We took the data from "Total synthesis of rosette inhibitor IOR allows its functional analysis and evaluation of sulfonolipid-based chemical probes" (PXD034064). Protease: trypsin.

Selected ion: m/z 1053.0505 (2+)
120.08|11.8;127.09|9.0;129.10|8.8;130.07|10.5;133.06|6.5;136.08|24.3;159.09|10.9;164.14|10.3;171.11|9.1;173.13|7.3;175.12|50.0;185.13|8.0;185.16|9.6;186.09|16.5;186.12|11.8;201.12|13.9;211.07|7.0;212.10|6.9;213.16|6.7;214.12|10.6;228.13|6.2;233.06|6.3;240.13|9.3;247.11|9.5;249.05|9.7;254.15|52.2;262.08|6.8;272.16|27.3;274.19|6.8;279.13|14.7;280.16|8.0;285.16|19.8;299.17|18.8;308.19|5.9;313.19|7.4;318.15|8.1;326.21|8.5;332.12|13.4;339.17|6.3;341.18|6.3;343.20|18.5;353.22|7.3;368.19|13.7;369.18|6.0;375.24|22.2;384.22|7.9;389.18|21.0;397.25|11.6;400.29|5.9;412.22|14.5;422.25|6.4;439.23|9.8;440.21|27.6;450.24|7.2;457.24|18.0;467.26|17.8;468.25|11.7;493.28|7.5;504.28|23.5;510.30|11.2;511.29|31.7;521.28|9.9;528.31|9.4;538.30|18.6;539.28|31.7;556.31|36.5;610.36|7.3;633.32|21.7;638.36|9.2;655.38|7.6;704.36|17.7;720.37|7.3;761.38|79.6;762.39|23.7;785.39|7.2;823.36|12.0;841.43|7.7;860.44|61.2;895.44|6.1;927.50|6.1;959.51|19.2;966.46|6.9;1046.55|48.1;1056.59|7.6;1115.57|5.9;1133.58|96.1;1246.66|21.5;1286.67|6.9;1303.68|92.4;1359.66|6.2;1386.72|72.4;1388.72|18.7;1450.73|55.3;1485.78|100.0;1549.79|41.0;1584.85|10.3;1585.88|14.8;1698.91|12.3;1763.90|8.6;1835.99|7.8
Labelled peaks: y1 +R at 175.12, y2 +V at 274.19, y3 +T at 375.24, y4 +E at 504.28, y5 +E at 633.32, y6 +A at 704.36, y7 +G at 761.38, y8 +V at 860.44, y9 +V at 959.51, y10 +S at 1046.55, y11 +S at 1133.58, y12 +L at 1246.66, y13 +G at 1303.68, y14 +M(ox) at 1450.73, y15 +V at 1549.79, b3 +ASL at 272.16, b4 +A at 343.20, b5 +N at 457.24, b6 +V at 556.31, b7 +V at 655.38, y11-H2O at 1115.57, y14-CH4SO at 1386.72, y15-CH4SO at 1485.78, y16-CH4SO at 1584.85, y17-CH4SO at 1698.91, b3-H2O at 254.15, b5-H2O at 439.23, b5-NH3 at 440.21, b6-H2O at 538.30, b6-NH3 at 539.28, b8-NH3 at 785.39, b9-H2O at 841.43, a6 at 528.31, internal GL at 171.11, internal SL-CO at 173.13, internal LA at 185.13, internal AN at 186.09, internal NV-CO at 186.12, internal SL at 201.12, internal NV at 214.12, internal VGA at 228.13, internal VM(ox) at 247.11, internal ANV at 285.16, internal LAN at 299.17, internal NVV at 313.19, internal M(ox)GL at 318.15, internal ANVV at 384.22
Peptide call: ASLANVVM(ox)GLSSVVGAEETVR (high, 99%)
Formula: C88H153N25O32S; Monoisotopic mass: 2104.0834 Da; Mass error: +1.4 ppm; Matched intensity: 70%; Bond coverage: 18 of 20; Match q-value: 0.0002; Order not shown by the fragments: A1-L3